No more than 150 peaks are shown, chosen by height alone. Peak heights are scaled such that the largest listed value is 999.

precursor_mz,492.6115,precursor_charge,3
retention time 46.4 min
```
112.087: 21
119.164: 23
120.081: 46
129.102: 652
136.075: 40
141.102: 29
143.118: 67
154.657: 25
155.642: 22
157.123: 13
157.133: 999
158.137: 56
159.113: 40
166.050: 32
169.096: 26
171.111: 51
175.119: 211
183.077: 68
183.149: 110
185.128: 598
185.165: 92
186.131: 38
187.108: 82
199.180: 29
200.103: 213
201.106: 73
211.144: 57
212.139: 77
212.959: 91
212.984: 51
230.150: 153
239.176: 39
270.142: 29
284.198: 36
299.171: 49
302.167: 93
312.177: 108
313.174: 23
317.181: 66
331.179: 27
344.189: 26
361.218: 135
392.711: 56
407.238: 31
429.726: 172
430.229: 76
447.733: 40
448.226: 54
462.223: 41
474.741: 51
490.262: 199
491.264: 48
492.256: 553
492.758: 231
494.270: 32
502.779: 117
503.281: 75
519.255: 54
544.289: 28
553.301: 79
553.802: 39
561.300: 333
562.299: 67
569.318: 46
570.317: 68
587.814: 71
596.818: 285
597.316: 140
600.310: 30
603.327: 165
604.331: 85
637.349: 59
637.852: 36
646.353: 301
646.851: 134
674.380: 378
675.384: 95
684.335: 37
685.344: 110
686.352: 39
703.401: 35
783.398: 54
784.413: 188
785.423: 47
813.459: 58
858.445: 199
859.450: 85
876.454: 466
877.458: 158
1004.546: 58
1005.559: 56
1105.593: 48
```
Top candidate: ALVSTKW[Oxidation]LAESVR 90%
PTMs: oxidation on W7 | Molecular formula: C66H110N18O20 | Calculated mass: 1474.8144 Da | Matched intensity: 61% | Bond coverage: 10 of 12 | Species: Bos taurus | Stretches of unproven order: A1-L2, S11-V12
Assignments: 112.087: imm(R-17) | 157.133: a_2 | 158.137: a_2+i | 159.113: int. VS-28 | 169.096: int. VS-18 | 175.119: y_1 | 185.128: b_2 | 186.131: b_2+i | 187.108: int. VS | 212.139: int. TK-18 | 230.150: int. TK | 284.198: b_3 | 299.171: int. STK-18 | 317.181: int. STK | 344.189: y_3-17 | 361.218: y_3 | 429.726: y_7-18^2 | 430.229: y_7-18^2+i | 490.262: y_4 | 491.264: y_4+i | 494.270: y_8-17^2 | 502.779: y_8^2 | 503.281: y_8^2+i | 519.255: int. STKW[Oxidation] | 544.289: y_9-18^2 | 553.301: y_9^2 | 553.802: y_9^2+i | 561.300: y_5 | 562.299: y_5+i | 587.814: y_10-18^2 | 596.818: y_10^2 | 597.316: y_10^2+i | 637.349: y_11-18^2 | 637.852: y_11-18^2+i | 646.353: y_11^2 | 646.851: y_11^2+i | 674.380: y_6 | 675.384: y_6+i | 858.445: y_7-18 | 859.450: y_7-18+i | 876.454: y_7 | 877.458: y_7+i | 1004.546: y_8 | 1105.593: y_9

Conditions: The sample derives from Bos taurus. Conditions of this sample: strain: German Holstein; material: kidney cortex and medulla; medium: total mixed ration, 15% crude protein. Protease used: trypsin. Which instrument? Q Exactive HF.